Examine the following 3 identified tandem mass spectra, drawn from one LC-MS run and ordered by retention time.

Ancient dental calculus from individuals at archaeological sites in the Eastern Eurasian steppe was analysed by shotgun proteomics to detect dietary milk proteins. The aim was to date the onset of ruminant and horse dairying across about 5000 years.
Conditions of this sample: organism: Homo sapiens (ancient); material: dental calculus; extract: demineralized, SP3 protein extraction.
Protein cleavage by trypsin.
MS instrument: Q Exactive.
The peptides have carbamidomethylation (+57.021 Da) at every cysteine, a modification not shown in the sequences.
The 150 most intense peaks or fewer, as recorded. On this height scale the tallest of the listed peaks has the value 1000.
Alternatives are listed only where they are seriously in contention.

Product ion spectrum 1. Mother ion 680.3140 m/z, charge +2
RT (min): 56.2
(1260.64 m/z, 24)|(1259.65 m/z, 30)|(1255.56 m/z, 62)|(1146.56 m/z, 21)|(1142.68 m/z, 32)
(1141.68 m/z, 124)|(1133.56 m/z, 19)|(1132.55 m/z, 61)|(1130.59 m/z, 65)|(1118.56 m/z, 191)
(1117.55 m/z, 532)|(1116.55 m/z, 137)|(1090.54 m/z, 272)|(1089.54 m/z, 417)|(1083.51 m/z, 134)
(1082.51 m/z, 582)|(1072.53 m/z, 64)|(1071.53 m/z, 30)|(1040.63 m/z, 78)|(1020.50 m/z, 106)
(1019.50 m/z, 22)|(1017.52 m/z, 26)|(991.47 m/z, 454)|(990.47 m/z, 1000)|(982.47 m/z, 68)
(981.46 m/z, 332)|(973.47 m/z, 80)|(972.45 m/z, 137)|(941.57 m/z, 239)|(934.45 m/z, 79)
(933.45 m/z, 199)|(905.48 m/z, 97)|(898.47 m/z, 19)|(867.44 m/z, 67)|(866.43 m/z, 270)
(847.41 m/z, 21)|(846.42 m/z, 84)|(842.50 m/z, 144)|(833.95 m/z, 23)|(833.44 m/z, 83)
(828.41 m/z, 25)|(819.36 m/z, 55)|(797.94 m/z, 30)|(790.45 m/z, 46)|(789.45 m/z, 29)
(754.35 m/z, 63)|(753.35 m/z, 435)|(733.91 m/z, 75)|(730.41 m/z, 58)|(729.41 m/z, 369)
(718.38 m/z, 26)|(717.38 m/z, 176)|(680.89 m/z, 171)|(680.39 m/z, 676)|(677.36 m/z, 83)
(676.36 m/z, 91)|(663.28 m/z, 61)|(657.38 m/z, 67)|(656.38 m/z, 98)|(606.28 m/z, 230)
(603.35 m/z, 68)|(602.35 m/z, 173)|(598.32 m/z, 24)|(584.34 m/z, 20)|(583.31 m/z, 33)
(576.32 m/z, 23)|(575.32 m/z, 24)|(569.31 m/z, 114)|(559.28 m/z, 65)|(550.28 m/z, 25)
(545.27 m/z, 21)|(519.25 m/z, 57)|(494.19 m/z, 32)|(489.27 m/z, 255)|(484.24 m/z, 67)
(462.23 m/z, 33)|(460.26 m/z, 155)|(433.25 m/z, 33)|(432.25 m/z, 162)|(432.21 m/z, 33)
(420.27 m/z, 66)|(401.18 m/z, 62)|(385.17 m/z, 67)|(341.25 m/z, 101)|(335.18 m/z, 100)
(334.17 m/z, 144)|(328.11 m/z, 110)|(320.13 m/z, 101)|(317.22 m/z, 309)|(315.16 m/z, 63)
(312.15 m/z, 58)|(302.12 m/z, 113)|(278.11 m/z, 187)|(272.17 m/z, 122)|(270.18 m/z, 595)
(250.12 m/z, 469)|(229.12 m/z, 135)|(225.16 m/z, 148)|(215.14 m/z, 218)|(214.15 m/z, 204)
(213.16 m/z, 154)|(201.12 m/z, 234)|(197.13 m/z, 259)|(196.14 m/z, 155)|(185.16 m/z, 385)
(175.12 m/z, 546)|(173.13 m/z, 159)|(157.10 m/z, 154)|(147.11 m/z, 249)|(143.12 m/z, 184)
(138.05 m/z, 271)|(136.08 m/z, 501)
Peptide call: NYTDIFSSAGER
How sure: 99%
Elemental formula: C58H86N16O22; Precursor error: +2.3 ppm; Observed mass: 1358.613 Da
Peak labels:
- 136.08: immonium Y
- 175.12: y1
- 250.12: a2
- 278.11: b2
- 432.21: y4
- 494.19: b4
- 519.25: y5
- 606.28: y6
- 753.35: y7
- 754.35: y7 M+1
- 866.43: y8
- 867.44: y8 M+1
- 981.46: y9
- 982.47: y9 M+1
- 1082.51: y10
- 1083.51: y10 M+1

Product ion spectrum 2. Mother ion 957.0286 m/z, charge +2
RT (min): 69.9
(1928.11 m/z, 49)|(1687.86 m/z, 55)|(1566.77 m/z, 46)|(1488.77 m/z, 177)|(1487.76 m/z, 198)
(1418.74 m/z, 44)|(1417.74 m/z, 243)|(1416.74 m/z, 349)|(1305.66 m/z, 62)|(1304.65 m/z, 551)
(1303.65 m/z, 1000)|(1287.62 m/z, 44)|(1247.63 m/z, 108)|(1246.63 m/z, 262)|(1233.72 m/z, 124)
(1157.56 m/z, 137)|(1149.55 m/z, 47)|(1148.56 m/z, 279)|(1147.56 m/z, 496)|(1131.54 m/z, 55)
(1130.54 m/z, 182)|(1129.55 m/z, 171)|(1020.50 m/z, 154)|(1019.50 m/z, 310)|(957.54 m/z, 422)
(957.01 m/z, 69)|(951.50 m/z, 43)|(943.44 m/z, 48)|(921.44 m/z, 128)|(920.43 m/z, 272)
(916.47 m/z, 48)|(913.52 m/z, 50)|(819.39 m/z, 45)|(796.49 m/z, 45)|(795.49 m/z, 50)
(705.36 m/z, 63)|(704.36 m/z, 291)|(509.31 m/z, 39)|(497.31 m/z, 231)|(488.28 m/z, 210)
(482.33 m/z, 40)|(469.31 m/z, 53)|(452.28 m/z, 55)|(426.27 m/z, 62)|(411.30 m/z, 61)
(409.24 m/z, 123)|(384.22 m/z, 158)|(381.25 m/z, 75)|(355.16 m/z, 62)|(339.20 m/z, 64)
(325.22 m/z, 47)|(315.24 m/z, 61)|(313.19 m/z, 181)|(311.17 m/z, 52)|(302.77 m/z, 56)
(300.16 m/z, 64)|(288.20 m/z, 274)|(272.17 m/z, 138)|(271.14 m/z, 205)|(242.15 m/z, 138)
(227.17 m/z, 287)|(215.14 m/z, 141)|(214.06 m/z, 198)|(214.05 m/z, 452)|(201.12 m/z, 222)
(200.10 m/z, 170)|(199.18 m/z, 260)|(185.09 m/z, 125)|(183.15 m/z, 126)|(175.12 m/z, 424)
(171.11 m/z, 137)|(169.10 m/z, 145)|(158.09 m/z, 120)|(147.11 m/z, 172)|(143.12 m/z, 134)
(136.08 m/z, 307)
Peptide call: LLAQALGVQVTDTDAEIR
How sure: 90%
Elemental formula: C82H141N23O29; Precursor error: +8.4 ppm; Observed mass: 1912.043 Da
Peak labels:
- 143.12: int LG-CO
- 158.09: y1-NH3
- 171.11: int LG
- 175.12: y1
- 199.18: a2
- 200.10: int AQ
- 201.12: int VT
- 227.17: b2
- 242.15: int ALG
- 271.14: int AQA
- 288.20: y2
- 313.19: int LAQ
- 384.22: int LAQA
- 409.24: b4-NH3
- 426.27: b4
- 469.31: a5
- 488.28: y4
- 497.31: b5
- 704.36: y6
- 705.36: y6 M+1
- 819.39: y7
- 920.43: y8
- 921.44: y8 M+1
- 1019.50: y9
- 1020.50: y9 M+1
- 1129.55: y10-H2O
- 1130.54: y10-NH3
- 1131.54: y10-NH3 M+1
- 1147.56: y10
- 1148.56: y10 M+1
- 1246.63: y11
- 1247.63: y11 M+1
- 1303.65: y12
- 1304.65: y12 M+1
- 1305.66: y12 M+2
- 1416.74: y13
- 1417.74: y13 M+1
- 1418.74: y13 M+2
- 1487.76: y14
- 1488.77: y14 M+1

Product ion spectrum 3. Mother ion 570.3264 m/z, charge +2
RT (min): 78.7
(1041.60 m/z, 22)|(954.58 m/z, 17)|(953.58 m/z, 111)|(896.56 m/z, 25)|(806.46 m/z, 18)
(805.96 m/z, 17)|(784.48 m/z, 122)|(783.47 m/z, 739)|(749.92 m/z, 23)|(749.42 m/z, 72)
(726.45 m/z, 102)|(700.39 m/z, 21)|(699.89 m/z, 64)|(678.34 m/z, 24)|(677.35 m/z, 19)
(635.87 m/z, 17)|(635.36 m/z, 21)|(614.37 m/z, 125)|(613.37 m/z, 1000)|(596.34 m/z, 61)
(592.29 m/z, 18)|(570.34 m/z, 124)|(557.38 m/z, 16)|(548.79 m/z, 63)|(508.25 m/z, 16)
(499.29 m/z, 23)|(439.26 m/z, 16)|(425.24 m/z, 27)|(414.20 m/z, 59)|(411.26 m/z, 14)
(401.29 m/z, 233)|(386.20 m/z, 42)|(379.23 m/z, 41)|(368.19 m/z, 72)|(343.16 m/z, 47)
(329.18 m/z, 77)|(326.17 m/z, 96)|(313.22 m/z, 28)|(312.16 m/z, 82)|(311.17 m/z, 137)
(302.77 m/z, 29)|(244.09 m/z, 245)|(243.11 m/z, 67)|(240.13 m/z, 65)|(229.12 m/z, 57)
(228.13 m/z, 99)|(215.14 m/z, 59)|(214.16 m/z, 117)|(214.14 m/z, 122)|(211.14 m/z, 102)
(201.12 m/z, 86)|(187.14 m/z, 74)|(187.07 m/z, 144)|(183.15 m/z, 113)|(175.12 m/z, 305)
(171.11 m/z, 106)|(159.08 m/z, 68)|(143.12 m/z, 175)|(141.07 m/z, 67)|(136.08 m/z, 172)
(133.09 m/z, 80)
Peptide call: ADGLGIPDLLR
How sure: 99%
Elemental formula: C50H86N14O16; Precursor error: +3.2 ppm; Observed mass: 1138.638 Da
Peak labels:
- 143.12: int GL-CO
- 159.08: a2
- 171.11: int GL
- 175.12: y1
- 183.15: int IP-CO
- 187.07: b2
- 201.12: int DL-CO
- 211.14: int IP
- 228.13: int GLG
- 229.12: int DL
- 244.09: b3
- 326.17: int IPD
- 343.16: int DGLG
- 386.20: a5
- 401.29: y3
- 414.20: b5
- 439.26: int IPDL
- 499.29: y4-NH3
- 596.34: y5-NH3
- 613.37: y5
- 614.37: y5 M+1
- 726.45: y6
- 783.47: y7
- 784.48: y7 M+1
- 896.56: y8
- 953.58: y9
- 954.58: y9 M+1